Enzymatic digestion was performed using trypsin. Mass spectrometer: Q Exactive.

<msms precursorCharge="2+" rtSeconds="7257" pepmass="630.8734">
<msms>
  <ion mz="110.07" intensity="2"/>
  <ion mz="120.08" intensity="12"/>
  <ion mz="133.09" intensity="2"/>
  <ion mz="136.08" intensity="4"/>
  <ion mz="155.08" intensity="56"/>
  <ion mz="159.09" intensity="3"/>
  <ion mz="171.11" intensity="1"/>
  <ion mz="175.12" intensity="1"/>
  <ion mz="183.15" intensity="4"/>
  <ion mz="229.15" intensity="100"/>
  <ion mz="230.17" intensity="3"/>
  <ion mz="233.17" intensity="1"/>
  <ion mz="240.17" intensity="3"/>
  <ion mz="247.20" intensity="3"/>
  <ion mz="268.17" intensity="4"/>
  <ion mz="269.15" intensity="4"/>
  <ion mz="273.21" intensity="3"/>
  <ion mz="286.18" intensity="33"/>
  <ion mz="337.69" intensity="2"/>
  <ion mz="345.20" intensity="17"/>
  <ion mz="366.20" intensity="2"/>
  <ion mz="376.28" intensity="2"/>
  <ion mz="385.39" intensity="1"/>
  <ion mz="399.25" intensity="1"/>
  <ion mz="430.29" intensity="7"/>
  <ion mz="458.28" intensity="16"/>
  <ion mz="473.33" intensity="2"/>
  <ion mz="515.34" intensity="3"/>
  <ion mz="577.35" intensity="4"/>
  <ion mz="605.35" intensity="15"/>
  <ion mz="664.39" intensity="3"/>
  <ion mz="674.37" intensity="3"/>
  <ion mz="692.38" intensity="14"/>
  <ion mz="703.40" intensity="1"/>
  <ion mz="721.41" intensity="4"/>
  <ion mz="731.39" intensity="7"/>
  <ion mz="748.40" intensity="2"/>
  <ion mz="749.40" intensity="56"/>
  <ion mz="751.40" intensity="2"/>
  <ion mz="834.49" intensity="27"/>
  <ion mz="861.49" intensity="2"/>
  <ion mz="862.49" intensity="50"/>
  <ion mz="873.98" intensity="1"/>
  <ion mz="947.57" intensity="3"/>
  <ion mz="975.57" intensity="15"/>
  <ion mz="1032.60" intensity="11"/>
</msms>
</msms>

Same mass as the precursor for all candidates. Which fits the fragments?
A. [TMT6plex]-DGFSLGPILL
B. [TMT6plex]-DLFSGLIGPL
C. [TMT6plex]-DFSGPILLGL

Result: B, [TMT6plex]-DLFSGLIGPL.

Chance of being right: 99%
What each peak is: y2 229.15, int. GP 155.08, b5 749.40, b6 862.49, y3 286.18, a6 834.49, b1 345.20, b2 458.28, b7 975.57, b3 605.35, b4 692.38, imm(F) 120.08, b8 1032.60, b5-H2O 731.39, a2 430.29, a3 577.35, y3-H2O 268.17, a5 721.41, tag ion 230.17, a4 664.39, b4-H2O 674.37, int. GL 171.11